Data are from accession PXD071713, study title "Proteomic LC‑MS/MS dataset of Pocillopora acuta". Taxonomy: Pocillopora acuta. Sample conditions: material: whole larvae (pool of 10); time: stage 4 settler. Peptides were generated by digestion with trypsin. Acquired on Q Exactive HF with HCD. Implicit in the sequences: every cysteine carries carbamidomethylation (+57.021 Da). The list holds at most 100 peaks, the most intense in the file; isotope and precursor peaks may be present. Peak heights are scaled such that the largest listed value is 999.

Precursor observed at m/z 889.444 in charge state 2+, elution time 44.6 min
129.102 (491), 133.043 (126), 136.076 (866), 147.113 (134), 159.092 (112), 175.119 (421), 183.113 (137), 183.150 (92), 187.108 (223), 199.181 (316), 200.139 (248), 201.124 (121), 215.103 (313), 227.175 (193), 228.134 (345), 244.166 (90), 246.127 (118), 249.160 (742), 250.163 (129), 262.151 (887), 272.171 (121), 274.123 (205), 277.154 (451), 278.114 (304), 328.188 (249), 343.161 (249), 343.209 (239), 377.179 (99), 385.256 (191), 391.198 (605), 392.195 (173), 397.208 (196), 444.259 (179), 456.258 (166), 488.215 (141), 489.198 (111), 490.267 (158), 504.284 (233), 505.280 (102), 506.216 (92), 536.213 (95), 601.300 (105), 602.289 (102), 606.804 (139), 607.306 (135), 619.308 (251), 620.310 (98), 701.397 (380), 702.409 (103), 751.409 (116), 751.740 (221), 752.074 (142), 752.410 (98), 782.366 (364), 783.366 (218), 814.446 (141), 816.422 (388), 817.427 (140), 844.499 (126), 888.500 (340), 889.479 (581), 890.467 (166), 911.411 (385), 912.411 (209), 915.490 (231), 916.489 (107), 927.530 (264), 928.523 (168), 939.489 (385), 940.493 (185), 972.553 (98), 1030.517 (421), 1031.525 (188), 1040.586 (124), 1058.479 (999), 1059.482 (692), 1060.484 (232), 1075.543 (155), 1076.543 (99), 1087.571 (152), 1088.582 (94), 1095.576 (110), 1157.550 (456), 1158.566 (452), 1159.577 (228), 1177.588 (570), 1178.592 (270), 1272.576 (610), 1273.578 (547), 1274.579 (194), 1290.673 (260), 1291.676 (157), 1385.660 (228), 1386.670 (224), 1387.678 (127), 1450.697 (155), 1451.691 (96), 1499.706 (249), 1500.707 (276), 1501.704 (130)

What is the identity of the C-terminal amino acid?
It is arginine (R).

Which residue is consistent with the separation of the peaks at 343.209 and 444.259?
The gap equals 101.050 and corresponds to threonine (T), which has a residue mass of 101.048.

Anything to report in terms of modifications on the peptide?
No, none to report.

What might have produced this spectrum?
* DVLCLFDVDGTVTPAR	99%

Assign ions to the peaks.
133.04 is imm(C(cam)) | 175.12 is y1 | 187.11 is a2 | 215.10 is b2 | 328.19 is b3 | 343.21 is y3 | 444.26 is y4 | 488.22 is b4 | 601.30 is b5 | 701.40 is y7 | 816.42 is y8 | 817.43 is y8 iso1 | 915.49 is y9 | 916.49 is y9 iso1 | 1030.52 is y10 | 1031.53 is y10 iso1 | 1177.59 is y11 | 1178.59 is y11 iso1 | 1290.67 is y12 | 1291.68 is y12 iso1 | 1450.70 is y13 | 1451.69 is y13 iso1
Probably co-isolated: LYNLDVFEYELDSR, charge 2, m/z 888.42; its peaks: 262.15 is y2 | 277.15 is b2 | 377.18 is y3 | 391.20 is b3 | 504.28 is b4 | 619.31 is b5 | 782.37 is y6 | 911.41 is y7 | 1058.48 is y8 | 1157.55 is b9 | 1272.58 is y10 | 1385.66 is y11 | 1499.71 is y12